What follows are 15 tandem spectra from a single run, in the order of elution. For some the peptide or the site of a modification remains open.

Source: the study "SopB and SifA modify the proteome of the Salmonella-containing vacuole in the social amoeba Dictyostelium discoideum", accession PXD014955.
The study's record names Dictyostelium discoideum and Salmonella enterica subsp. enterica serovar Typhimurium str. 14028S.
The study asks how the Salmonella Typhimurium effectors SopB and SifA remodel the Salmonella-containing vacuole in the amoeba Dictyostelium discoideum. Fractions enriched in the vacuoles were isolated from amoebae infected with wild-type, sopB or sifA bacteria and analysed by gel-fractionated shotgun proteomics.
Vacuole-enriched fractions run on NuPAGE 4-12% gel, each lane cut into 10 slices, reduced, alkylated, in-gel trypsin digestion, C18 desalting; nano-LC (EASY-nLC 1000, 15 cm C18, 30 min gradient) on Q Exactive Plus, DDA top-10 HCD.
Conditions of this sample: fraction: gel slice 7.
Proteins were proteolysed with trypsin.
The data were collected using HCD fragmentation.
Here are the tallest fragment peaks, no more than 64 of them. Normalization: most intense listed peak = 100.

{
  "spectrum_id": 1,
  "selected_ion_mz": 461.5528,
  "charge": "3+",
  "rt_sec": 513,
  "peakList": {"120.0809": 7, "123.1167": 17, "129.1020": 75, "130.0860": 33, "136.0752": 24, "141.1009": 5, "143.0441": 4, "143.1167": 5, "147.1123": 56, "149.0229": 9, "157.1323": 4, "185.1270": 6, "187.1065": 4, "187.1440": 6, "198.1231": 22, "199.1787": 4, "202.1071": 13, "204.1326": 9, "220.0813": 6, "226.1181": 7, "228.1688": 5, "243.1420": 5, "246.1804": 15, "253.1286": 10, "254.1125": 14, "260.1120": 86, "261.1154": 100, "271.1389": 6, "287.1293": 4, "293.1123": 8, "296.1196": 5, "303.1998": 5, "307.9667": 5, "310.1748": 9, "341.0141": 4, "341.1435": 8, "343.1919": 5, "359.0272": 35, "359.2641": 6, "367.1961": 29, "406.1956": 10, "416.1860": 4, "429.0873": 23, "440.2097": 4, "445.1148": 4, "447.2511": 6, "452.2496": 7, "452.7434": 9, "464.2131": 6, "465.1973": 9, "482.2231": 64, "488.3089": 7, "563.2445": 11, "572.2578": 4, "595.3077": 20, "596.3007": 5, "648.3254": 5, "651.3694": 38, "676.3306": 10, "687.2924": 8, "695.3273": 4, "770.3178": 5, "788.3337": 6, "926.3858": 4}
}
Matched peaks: 129.1020 y1-H2O; 130.0860 y1-NH3; 136.0752 imm(Y); 147.1123 y1; 310.1748 y2; 341.1435 b3-NH3; 367.1961 y3; 406.1956 y7++; 440.2097 b4-NH3; 464.2131 y4-H2O; 465.1973 y4-NH3; 482.2231 y4; 595.3077 y5; 687.2924 b6; 788.3337 b7
Best match: NDKVDDTLN[Deamidated]GYK (0.98)
Modified residues: deamidation on N9

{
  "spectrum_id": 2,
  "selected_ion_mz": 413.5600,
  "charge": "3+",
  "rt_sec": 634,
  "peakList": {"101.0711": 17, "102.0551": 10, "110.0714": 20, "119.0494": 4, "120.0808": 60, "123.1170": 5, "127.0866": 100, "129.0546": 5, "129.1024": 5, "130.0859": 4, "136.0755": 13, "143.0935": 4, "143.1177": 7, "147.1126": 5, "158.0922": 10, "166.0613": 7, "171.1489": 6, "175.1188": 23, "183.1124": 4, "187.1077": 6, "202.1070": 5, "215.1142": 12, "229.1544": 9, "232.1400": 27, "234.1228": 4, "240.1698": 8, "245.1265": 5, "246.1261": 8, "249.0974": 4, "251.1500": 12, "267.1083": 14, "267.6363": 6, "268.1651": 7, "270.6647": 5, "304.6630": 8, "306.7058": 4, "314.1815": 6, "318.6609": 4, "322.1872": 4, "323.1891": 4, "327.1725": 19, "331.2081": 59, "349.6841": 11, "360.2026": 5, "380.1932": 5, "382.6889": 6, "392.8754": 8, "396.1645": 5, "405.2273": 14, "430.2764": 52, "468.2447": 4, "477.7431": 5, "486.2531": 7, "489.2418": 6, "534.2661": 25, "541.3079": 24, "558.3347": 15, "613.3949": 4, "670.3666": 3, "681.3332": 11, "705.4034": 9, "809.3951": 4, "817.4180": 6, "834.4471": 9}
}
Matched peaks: 101.0711 imm(Q); 102.0551 imm(E); 110.0714 imm(H); 120.0808 imm(F); 127.0866 a1; 158.0922 y1-NH3; 175.1188 y1; 215.1142 y2-NH3; 232.1400 y2; 240.1698 a2; 249.0974 int(HE-H2O); 251.1500 int(IH); 267.1083 int(HE); 267.6363 b4++; 268.1651 b2; 314.1815 y3-NH3; 331.2081 y3; 380.1932 int(IHE); 405.2273 b3; 430.2764 y4; 477.7431 y8-NH3++; 486.2531 y8++; 534.2661 b4; 541.3079 y5-NH3; 558.3347 y5; 681.3332 b5; 705.4034 y6; 809.3951 b6; 817.4180 y7-NH3; 834.4471 y7
Best match: [Carbamidomethyl]-PIHEFQVVGR (0.70)

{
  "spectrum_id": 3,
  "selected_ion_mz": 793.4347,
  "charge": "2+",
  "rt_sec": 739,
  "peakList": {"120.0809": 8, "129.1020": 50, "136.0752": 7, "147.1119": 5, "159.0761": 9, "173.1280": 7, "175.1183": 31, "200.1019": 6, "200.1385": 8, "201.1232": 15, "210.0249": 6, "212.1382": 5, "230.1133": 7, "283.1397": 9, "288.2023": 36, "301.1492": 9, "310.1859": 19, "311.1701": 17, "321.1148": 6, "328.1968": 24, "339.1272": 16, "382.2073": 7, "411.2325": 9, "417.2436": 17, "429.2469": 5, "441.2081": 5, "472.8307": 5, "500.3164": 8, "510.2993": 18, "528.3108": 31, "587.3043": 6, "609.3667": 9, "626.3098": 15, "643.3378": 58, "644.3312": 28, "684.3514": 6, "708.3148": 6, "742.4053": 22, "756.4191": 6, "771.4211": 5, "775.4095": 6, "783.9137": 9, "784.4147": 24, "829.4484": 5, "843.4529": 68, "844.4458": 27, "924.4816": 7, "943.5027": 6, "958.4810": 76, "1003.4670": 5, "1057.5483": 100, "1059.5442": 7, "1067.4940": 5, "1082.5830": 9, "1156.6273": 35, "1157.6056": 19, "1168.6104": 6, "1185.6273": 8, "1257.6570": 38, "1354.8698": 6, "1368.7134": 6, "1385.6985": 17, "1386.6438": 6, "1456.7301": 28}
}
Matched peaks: 173.1280 int(TV-CO); 175.1183 y1; 200.1019 int(AQ); 200.1385 b2; 201.1232 int(TV); 230.1133 int(QT); 283.1397 int(AQT-H2O); 288.2023 y2; 301.1492 int(AQT); 310.1859 b3-H2O; 311.1701 b3-NH3; 328.1968 b3; 411.2325 b4-H2O; 417.2436 y3; 429.2469 b4; 500.3164 a5; 510.2993 b5-H2O; 528.3108 b5; 609.3667 b6-H2O; 626.3098 y5-NH3; 643.3378 y5; 742.4053 b7; 756.4191 y6; 784.4147 p-NH3++; 843.4529 y7; 958.4810 y8; 1057.5483 y9; 1168.6104 b11; 1257.6570 y11
Best match: KAQTVVDSLPEELR isolated at M+1 (0.99)
Modified residues: none

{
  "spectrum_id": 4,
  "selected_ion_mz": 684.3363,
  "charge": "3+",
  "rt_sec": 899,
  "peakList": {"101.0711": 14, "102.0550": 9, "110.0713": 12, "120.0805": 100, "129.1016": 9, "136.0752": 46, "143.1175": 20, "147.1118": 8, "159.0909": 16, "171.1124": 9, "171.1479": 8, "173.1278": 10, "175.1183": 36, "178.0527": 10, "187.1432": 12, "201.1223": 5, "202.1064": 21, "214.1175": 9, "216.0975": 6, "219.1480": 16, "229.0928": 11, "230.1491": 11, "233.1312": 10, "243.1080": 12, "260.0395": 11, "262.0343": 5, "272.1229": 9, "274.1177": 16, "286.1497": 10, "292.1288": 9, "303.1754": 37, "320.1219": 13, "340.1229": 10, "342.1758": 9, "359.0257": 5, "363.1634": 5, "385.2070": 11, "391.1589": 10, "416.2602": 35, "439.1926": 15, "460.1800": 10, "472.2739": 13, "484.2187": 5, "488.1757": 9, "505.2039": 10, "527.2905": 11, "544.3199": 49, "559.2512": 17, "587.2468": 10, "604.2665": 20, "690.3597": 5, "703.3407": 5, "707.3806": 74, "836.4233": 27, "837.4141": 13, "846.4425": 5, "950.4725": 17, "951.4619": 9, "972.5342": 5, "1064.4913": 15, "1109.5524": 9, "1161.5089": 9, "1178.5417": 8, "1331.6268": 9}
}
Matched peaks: 101.0711 imm(Q); 102.0550 imm(E); 120.0805 imm(F); 136.0752 imm(Y); 143.1175 int(GL-CO); 171.1124 int(GL); 175.1183 y1; 214.1175 int(NV); 216.0975 int(SGA); 229.0928 int(NN); 243.1080 int(GAN); 286.1497 y2-NH3; 292.1288 a3; 303.1754 y2; 320.1219 b3; 342.1758 int(LNN); 363.1634 a4; 391.1589 b4; 416.2602 y3; 488.1757 b5-NH3; 505.2039 b5; 527.2905 y4-NH3; 544.3199 y4; 587.2468 b6-NH3; 604.2665 b6; 690.3597 y5-NH3; 703.3407 b7; 707.3806 y5; 836.4233 y6; 950.4725 y7; 1064.4913 y8; 1161.5089 y9-NH3; 1178.5417 y9; 1331.6268 y11-NH3
Best match: [Formyl]-FSGANVVGLNNNEYQIQR (0.30); or FS[Formyl]GANVVGLNNNEYQIQR (0.20)
These differ only in where the modification sits.

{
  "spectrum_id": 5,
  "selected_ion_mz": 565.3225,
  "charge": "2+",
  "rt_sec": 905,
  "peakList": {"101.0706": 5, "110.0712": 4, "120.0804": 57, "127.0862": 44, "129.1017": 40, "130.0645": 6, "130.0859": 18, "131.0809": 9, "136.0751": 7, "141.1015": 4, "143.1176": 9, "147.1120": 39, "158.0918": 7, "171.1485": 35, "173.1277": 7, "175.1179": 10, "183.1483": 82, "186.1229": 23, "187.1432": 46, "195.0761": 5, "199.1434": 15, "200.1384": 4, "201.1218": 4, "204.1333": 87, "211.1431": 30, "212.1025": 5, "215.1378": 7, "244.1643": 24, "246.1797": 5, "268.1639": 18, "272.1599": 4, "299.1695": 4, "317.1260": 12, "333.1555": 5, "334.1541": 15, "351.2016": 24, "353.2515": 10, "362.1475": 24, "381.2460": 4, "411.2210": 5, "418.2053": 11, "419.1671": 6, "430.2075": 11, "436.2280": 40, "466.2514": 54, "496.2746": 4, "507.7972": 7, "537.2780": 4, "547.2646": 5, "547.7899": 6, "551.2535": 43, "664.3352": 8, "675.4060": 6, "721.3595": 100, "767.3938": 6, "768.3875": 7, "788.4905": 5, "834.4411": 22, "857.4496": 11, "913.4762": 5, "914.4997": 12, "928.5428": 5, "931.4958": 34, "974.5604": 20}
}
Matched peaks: 120.0804 imm(F); 158.0918 y1-NH3; 171.1485 a2; 175.1179 y1; 199.1434 b2; 268.1639 int(PIG); 381.2460 int(PIGI); 436.2280 y4; 466.2514 y9++; 496.2746 int(PIGIN[Deamidated]); 551.2535 y5; 664.3352 y6; 721.3595 y7; 834.4411 y8; 931.4958 y9
Best match: VVPIGIN[Deamidated]GFGR (0.99)
Modified residues: deamidation on N7

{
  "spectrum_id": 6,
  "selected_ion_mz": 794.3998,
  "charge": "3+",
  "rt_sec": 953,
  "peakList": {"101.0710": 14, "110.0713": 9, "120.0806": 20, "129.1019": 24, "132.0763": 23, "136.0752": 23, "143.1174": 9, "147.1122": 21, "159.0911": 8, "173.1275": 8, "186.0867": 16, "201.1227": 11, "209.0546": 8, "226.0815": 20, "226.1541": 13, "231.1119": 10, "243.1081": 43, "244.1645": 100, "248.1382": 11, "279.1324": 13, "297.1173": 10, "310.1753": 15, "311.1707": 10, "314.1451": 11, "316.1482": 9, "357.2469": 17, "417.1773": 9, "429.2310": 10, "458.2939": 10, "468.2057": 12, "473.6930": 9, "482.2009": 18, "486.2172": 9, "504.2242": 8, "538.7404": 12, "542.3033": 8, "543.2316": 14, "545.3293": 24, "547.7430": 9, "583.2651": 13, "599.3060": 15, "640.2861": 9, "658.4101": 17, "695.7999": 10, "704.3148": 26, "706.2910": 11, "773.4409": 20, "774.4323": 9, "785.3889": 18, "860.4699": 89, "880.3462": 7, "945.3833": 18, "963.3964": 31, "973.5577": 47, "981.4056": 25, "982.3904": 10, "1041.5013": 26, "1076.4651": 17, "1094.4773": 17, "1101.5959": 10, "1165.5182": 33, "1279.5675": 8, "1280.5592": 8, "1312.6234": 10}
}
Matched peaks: 101.0710 imm(Q); 110.0713 imm(H); 129.1019 y1-H2O; 136.0752 imm(Y); 147.1122 y1; 173.1275 int(LS-CO); 186.0867 int(AN); 201.1227 int(LS); 226.0815 b2-NH3; 226.1541 y2-H2O; 243.1081 b2; 244.1645 y2; 314.1451 int(ANQ); 316.1482 int(LSD); 357.2469 y3; 429.2310 int(LSDI); 458.2939 y4; 482.2009 b8-H2O++; 538.7404 b9-H2O++; 542.3033 y10-H2O++; 543.2316 b4; 545.3293 y5; 547.7430 b9++; 583.2651 b10++; 640.2861 b11++; 658.4101 y6; 695.7999 b12-NH3++; 704.3148 b12++; 706.2910 b5; 773.4409 y7; 860.4699 y8; 880.3462 b7; 963.3964 b8-H2O; 973.5577 y9; 981.4056 b8; 1076.4651 b9-H2O; 1094.4773 b9; 1101.5959 y10; 1165.5182 b10; 1279.5675 b11
Best match: NQYHYSSTLANQLSDISTLPK isolated at M+1 (0.99)
Modified residues: none

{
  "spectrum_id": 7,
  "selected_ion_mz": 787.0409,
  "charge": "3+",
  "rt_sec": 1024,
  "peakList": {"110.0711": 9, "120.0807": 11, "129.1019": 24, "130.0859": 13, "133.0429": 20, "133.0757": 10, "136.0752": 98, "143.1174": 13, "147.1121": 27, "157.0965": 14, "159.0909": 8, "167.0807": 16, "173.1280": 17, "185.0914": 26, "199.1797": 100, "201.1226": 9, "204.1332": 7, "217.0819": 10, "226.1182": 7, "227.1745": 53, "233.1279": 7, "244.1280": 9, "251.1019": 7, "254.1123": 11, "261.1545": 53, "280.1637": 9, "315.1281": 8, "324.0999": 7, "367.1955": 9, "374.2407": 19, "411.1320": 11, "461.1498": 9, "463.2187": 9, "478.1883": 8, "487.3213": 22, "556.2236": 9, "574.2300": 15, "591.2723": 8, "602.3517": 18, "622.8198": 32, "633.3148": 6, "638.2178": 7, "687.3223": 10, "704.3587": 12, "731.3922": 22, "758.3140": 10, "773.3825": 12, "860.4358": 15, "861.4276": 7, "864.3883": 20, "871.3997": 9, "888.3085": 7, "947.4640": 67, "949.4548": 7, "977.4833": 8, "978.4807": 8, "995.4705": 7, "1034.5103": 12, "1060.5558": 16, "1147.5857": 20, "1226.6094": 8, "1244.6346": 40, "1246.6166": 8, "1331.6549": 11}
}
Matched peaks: 129.1019 y1-H2O; 130.0859 y1-NH3; 133.0429 imm(C(cam)); 136.0752 imm(Y); 147.1121 y1; 157.0965 int(SP-CO); 167.0807 int(SP-H2O); 173.1280 int(SI-CO); 185.0914 int(SP); 199.1797 a2; 201.1226 int(SI); 217.0819 int(SE); 227.1745 b2; 244.1280 y2-NH3; 251.1019 int(YS); 261.1545 y2; 315.1281 int(DAGA); 324.0999 int(C[Carbamidomethyl]Y); 374.2407 y3; 411.1320 int(C[Carbamidomethyl]YS); 461.1498 int(SEED); 463.2187 int(IYDA); 487.3213 y4; 602.3517 y5; 622.8198 y11++; 633.3148 b6; 704.3587 b7; 731.3922 y6; 860.4358 y7; 864.3883 b8; 947.4640 y8; 1060.5558 y9; 1147.5857 y10; 1226.6094 y11-H2O; 1244.6346 y11; 1331.6549 y12
Best match: IIYDAGAC[Carbamidomethyl]YSPSISEEDLINK isolated at M+1 (0.99)
Modified residues: carbamidomethylation on C8

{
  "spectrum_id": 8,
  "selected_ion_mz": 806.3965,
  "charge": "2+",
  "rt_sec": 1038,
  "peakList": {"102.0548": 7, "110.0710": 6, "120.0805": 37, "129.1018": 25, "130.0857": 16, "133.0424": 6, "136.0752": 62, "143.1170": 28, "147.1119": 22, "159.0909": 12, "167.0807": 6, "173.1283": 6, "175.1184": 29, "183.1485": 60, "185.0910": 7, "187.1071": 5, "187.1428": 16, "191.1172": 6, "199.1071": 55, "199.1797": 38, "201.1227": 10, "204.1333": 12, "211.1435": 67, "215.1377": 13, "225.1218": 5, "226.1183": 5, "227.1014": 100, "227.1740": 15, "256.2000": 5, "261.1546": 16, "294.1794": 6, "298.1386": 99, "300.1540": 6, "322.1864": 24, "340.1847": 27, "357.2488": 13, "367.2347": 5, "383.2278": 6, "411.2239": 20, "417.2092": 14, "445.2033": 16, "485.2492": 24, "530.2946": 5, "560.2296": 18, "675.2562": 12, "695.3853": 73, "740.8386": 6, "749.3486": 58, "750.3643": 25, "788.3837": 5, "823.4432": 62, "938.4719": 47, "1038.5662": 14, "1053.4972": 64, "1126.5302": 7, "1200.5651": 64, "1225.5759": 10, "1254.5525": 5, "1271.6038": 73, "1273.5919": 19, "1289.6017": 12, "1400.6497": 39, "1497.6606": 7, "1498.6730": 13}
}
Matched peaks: 102.0548 imm(E); 120.0805 imm(F); 136.0752 imm(Y); 175.1184 y1; 183.1485 a2; 199.1071 int(PE-CO); 211.1435 b2; 226.1183 int(QP); 227.1014 int(PE); 298.1386 int(PEA); 322.1864 y2; 340.1847 b3; 383.2278 a4; 411.2239 b4; 445.2033 int(PEAF); 485.2492 y3; 560.2296 int(PEAFD); 675.2562 int(PEAFDD); 695.3853 y5; 740.8386 y12-NH3++; 749.3486 y12++; 823.4432 y6; 938.4719 y7; 1053.4972 y8; 1126.5302 b10; 1200.5651 y9; 1271.6038 y10; 1289.6017 b11; 1400.6497 y11
Best match: IPEAFDDQPIYFR isolated at M+1 (0.99)
Modified residues: none

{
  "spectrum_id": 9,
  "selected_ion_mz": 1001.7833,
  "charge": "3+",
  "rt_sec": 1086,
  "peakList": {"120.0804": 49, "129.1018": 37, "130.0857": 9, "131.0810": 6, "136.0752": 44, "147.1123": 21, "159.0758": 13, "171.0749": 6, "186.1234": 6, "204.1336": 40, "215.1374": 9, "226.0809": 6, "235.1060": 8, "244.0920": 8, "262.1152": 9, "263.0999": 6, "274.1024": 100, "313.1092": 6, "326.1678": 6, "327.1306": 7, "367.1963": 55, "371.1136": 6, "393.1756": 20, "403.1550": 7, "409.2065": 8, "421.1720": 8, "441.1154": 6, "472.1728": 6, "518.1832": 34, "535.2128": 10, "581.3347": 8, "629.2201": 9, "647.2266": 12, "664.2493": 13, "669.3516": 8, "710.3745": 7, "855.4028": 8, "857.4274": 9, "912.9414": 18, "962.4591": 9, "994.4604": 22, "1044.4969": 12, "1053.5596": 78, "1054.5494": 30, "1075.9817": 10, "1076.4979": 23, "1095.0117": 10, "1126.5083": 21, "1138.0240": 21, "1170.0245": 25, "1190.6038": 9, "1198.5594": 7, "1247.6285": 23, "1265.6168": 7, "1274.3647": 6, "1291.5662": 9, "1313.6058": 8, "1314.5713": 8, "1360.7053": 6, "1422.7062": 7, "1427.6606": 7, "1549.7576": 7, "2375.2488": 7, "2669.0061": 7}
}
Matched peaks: 120.0804 imm(F); 129.1018 y1-H2O; 130.0857 y1-NH3; 131.0810 a2; 136.0752 imm(Y); 147.1123 y1; 159.0758 b2; 186.1234 y2-H2O; 204.1336 y2; 215.1374 int(TL); 226.0809 int(NE-H2O); 235.1060 int(DF-CO); 244.0920 int(NE); 262.1152 int(FN); 263.0999 int(DF); 274.1024 b3; 327.1306 int(YY); 367.1963 y3; 393.1756 a4; 403.1550 b4-H2O; 421.1720 b4; 518.1832 b5-NH3; 535.2128 b5; 581.3347 y5; 647.2266 b6-NH3; 664.2493 b6; 710.3745 y6; 857.4274 y7; 912.9414 y16++; 994.4604 y17++; 1053.5596 y9; 1190.6038 y10; 1247.6285 y11; 1291.5662 y22++; 1360.7053 y12
Best match: TGDFNESTYYM[Oxidation]ESTLGHPVFETIYGK isolated at M+1 (0.99)
Modified residues: oxidation on M11

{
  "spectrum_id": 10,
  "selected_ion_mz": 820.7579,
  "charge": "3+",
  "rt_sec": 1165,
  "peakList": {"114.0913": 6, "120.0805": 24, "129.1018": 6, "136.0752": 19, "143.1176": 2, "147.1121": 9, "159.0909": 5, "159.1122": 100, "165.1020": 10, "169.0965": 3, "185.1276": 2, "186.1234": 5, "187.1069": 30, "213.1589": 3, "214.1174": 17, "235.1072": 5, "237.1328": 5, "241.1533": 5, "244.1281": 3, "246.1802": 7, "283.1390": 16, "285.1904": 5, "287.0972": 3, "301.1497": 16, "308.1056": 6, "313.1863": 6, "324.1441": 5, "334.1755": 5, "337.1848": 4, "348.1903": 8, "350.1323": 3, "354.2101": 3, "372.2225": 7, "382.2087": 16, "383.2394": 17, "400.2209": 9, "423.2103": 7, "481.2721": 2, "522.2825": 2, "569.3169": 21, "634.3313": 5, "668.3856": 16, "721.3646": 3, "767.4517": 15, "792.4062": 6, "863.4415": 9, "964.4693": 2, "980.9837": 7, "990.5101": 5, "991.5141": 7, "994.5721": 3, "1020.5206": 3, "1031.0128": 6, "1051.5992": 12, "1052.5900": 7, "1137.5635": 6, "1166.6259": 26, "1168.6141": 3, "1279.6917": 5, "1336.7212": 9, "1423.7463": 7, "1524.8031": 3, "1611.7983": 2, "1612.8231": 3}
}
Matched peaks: 120.0805 imm(F); 129.1018 y1-H2O; 147.1121 y1; 159.0909 imm(W); 159.1122 a2; 169.0965 b2-H2O; 187.1069 b2; 213.1589 int(IV); 214.1174 int(VGG); 235.1072 int(FS); 237.1328 int(HV); 244.1281 b3; 246.1802 y2; 283.1390 b4-H2O; 287.0972 int(DGN); 301.1497 b4; 313.1863 int(VGGV); 324.1441 int(WH); 350.1323 int(SDF); 372.2225 a5; 382.2087 b5-H2O; 383.2394 y3; 400.2209 b5; 423.2103 int(VWH); 481.2721 b6-H2O; 522.2825 int(VVWH); 569.3169 y4; 668.3856 y5; 767.4517 y6; 980.9837 y18++; 994.5721 y8; 1051.5992 y9; 1166.6259 y10; 1336.7212 y12; 1524.8031 y14
Best match: SVGGVVSDFSTSGLDGNIVVWHVK isolated at M+1 (0.99)
Modified residues: none

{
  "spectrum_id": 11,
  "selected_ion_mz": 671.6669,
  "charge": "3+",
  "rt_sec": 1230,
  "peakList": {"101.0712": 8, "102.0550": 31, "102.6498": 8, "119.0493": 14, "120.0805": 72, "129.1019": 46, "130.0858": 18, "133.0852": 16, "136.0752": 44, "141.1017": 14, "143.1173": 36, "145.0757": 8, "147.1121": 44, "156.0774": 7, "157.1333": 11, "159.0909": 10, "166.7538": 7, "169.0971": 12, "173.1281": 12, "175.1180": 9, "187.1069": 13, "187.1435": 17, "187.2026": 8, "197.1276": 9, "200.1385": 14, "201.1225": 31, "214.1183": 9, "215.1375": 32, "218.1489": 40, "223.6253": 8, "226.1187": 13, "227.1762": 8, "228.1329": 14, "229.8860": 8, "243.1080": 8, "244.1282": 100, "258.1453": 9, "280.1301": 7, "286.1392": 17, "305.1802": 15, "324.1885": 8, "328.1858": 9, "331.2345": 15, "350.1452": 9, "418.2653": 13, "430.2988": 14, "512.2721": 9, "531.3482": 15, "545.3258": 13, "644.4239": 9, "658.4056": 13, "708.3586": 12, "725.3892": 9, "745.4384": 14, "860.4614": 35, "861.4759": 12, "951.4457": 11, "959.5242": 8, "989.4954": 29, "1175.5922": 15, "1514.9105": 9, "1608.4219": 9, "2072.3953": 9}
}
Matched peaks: 102.0550 imm(E); 129.1019 y1-H2O; 130.0858 y1-NH3; 136.0752 imm(Y); 147.1121 y1; 159.0909 imm(W); 200.1385 y2-H2O; 201.1225 y2-NH3; 218.1489 y2; 226.1187 b2-H2O; 244.1282 b2; 328.1858 int(LDV); 331.2345 y3; 430.2988 y4; 545.3258 y5; 658.4056 y6; 745.4384 y7; 860.4614 y8; 989.4954 y9
Best match: DKYWESTLEDSLDVIAK isolated at M+1 (0.99)
Modified residues: none

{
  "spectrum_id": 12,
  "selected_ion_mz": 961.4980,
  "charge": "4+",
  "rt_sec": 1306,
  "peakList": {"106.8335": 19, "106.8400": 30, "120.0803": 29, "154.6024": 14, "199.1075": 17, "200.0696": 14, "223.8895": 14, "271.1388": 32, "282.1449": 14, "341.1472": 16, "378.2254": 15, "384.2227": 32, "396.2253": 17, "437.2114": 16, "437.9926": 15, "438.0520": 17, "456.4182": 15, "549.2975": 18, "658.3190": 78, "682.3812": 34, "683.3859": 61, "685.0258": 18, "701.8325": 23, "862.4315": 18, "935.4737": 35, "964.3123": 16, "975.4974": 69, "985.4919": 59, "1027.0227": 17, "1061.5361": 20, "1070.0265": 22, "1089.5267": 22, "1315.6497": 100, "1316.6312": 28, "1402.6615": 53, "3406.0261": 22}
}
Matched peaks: 120.0803 imm(F); 396.2253 b4; 549.2975 y5; 658.3190 y12++; 701.8325 y13++; 935.4737 b18++; 975.4974 y9; 1027.0227 b20-NH3++; 1061.5361 y31+++; 1070.0265 b21-H2O++; 1089.5267 y10; 1315.6497 y12; 1402.6615 y13
Best match: APQVTYLEVGSLVGHNGFVTSIAVSPENPDTIISSSR isolated at M+1 (0.50); or APQVTYLEVGSLVGHN[Deamidated]GFVTSIAVSPENPDTIISSSR (0.10)
A deamidated peptide is hard to tell from a heavier isotope of the unmodified one.

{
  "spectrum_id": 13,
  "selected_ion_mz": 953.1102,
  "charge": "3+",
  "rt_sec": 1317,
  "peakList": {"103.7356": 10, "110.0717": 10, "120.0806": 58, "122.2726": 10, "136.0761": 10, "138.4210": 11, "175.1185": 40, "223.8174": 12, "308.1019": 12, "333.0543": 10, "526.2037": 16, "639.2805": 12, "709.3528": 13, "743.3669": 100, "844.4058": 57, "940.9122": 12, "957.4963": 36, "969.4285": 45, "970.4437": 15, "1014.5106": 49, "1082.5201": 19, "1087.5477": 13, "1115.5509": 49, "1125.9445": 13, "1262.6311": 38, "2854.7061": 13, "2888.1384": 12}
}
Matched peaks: 110.0717 imm(H); 120.0806 imm(F); 175.1185 y1; 308.1019 int(FC[Carbamidomethyl]); 526.2037 b4; 639.2805 b5; 743.3669 y6; 844.4058 y7; 940.9122 b16-H2O++; 957.4963 y8; 969.4285 b8; 1014.5106 y9; 1082.5201 b9; 1115.5509 y10; 1262.6311 y11
Best match: DWSHITTQIGM[Oxidation]FC[Carbamidomethyl]FTGLTPEQVDR isolated at M+2 (0.90)
Modified residues: oxidation on M11 and carbamidomethylation on C13

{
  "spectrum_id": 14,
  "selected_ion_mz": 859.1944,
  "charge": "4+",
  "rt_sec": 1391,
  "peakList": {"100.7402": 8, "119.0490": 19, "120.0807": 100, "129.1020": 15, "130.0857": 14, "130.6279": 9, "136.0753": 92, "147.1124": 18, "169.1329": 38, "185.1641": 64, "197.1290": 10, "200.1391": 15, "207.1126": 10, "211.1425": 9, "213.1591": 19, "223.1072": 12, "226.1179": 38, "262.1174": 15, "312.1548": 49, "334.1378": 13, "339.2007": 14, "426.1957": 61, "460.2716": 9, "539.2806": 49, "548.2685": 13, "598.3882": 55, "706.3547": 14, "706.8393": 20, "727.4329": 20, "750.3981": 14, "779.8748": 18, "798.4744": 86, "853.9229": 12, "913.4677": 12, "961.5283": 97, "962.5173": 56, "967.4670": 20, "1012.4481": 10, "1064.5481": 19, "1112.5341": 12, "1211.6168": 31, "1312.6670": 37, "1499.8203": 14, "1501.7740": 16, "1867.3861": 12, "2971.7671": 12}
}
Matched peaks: 120.0807 imm(F); 129.1020 y1-H2O; 130.0857 y1-NH3; 136.0753 imm(Y); 147.1124 y1; 169.1329 int(PV-CO); 185.1641 a2; 197.1290 int(PV); 211.1425 int(IP); 213.1591 b2; 226.1179 int(PQ); 262.1174 int(FN); 312.1548 int(PVD); 334.1378 int(Q[Deamidated]GF); 339.2007 int(PQI); 426.1957 int(PVDN); 539.2806 int(PVDNL); 548.2685 b10-NH3++; 598.3882 y5; 706.3547 b13++; 727.4329 y6; 750.3981 y13++; 779.8748 b14++; 798.4744 y7; 961.5283 y8; 1112.5341 b10; 1499.8203 y13
Best match: VITM[Oxidation]DLHASQIQ[Deamidated]GFFNIPVDNLYAEPQIIK isolated at M+2 (0.65); or VITM[Oxidation]DLHASQIQGFFN[Deamidated]IPVDNLYAEPQIIK isolated at M+2 (0.15); or VITM[Oxidation]DLHASQ[Deamidated]IQGFFNIPVDNLYAEPQIIK isolated at M+2 (0.10)

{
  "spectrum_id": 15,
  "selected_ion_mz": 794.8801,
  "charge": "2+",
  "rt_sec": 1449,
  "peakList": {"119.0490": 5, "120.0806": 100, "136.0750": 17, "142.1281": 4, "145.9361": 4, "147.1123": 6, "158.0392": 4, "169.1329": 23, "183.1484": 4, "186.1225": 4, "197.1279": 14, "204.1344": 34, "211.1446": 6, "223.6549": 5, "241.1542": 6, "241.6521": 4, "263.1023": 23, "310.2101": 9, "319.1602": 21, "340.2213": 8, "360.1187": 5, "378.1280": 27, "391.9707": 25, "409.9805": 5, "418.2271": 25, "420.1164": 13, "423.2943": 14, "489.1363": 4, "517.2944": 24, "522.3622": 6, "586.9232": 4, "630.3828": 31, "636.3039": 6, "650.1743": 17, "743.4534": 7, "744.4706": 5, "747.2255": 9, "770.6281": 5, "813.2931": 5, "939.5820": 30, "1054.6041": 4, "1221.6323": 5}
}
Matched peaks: 120.0806 imm(F); 147.1123 y1; 169.1329 int(PV-CO); 186.1225 y2-H2O; 197.1279 int(PV); 204.1344 y2; 263.1023 int(FD); 310.2101 int(PVI); 319.1602 y3; 378.1280 int(FDD); 418.2271 y4; 420.1164 b3; 423.2943 int(PVIL); 517.2944 y5; 522.3622 int(PVILV); 630.3828 y6; 650.1743 b5; 743.4534 y7; 747.2255 b6; 939.5820 y9; 1054.6041 y10
Best match: C[Pyro-carbamidomethyl]EFDDPVILVVDGK (0.70)